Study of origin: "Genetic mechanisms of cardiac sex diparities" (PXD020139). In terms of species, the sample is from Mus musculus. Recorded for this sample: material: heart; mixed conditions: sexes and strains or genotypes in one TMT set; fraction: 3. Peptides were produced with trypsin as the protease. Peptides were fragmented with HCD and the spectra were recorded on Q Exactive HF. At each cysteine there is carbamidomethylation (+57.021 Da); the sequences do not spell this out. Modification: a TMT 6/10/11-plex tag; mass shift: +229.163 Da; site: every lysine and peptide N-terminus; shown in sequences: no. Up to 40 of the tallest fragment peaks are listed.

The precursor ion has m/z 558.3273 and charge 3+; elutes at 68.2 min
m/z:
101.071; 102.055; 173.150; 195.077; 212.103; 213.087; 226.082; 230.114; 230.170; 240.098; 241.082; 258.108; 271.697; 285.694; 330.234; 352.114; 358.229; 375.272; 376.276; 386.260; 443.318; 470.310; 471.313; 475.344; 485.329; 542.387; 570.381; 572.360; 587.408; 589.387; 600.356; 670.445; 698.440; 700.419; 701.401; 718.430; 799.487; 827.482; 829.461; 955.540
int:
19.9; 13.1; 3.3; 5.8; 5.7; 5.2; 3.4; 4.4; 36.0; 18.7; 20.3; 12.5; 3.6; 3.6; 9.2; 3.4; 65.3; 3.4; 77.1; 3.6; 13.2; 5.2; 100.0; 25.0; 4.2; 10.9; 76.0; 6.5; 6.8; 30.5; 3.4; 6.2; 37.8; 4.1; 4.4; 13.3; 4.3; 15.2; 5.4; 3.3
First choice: QLVQEQENVK [firm, 99%]
Elemental formula: C67[13C]8H127N17[15N]2O23 | Monoisotopic mass: 1671.9561 Da | Share of listed intensity explained: 88% | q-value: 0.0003 | Protein match: Desmoplakin (Dsp, E9Q557) | Taxon: Mus musculus | Neutral mass: 1671.960 Da | Stretches of unproven order: none
Annotation:
ion	m/z
y1	376.276
y2	475.344
y3	589.387
y4	718.430
b1	358.229
b2	471.313
b3	570.381
b4	698.440
b5	827.482
b6	955.540
y3-NH3	572.360
y4-H2O	700.419
y4-NH3	701.401
y5-NH3	829.461
a1	330.234
a2	443.318
a3	542.387
a4	670.445
a5	799.487
int(QE-CO)	230.114
int(QE-H2O)	240.098
int(QE)	258.108
imm Q	101.071
imm E	102.055
cleaved tag	230.170